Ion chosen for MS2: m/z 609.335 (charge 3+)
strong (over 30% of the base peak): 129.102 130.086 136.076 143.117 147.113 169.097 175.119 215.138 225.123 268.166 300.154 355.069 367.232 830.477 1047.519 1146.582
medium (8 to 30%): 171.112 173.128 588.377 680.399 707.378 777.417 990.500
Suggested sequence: ELGIPAVVGC(cam)GNATQVLK (90%)
Modifications: carbamidomethylation on C10
Calculated monoisotopic mass: 1824.9768 Da
Matched intensity: 84%
Source protein: Phosphoenolpyruvate synthase (ppsA, Q88L53)
Taxon: Pseudomonas putida
Precursor neutral mass: 1824.983 Da
Residues whose order the peaks leave open: E1-G3, P5-V7, G11-A13, T14-L17
Fragment annotation: 169.097 is int PA, 1047.519 is y10, 367.232 is int PAVV, 268.166 is int GIP, 129.102 is y1-H2O, 147.113 is y1, 830.477 is y8, 143.117 is int LG-CO, 1146.582 is y11, 215.138 is a2, 300.154 is b3, 130.086 is y1-NH3, 225.123 is b2-H2O, 171.112 is int LG, 680.399 is b7, 990.500 is y9, 707.378 is y14^2+, 588.377 is y5

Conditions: Material from Pseudomonas putida KT2440 was analysed. Experimental condition: strain: PaW85 (KT2440 isogenic); material: whole cells; genotype: truA deletion; medium: M9 glucose + casamino acids; time: mid-log phase. Digest: trypsin. Spectra were acquired on LTQ Orbitrap XL.